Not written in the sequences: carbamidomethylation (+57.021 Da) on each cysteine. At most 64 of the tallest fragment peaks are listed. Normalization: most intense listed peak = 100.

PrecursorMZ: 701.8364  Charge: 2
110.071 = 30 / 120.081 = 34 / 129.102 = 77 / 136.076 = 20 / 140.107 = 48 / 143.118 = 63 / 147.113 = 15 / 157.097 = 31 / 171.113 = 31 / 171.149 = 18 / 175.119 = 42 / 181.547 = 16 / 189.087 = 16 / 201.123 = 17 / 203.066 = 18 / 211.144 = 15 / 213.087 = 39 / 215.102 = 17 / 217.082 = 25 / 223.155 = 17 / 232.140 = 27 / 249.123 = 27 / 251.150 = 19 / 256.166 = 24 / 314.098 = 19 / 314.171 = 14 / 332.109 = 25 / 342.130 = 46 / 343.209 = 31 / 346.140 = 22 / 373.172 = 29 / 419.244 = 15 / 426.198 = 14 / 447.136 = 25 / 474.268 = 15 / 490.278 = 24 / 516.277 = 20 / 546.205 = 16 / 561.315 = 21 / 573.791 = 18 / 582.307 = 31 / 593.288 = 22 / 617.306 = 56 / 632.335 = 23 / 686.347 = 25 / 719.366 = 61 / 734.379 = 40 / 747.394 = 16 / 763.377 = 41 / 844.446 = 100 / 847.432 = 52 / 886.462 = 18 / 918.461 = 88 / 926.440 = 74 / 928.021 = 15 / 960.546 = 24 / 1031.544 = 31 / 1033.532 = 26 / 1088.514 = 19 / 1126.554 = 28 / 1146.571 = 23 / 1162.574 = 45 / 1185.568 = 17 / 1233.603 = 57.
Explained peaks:
* 120.081 = imm. F
* 136.076 = imm. Y
* 175.119 = y1
* 232.140 = y2
* 249.123 = a2
* 346.140 = b3-H2O
* 632.335 = y5
* 763.377 = y6
* 926.440 = y7
* 1126.554 = y9
Peptide call: EFSIYMTK(+56.03)DGR, probability 0.90
Chemical formula: C62H95N15O20S
Precursor error: -1.1 ppm
Explained intensity: 17%
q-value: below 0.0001
Protein match: Aspartate aminotransferase, mitochondrial (GOT2, P00505)
Observed mass: 1401.658 Da

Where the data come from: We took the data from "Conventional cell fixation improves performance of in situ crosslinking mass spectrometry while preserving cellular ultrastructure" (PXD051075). Organisms in this study: Escherichia coli and Homo sapiens. Digestion: trypsin. Fragmentation was carried out by HCD, with Orbitrap Eclipse as the instrument.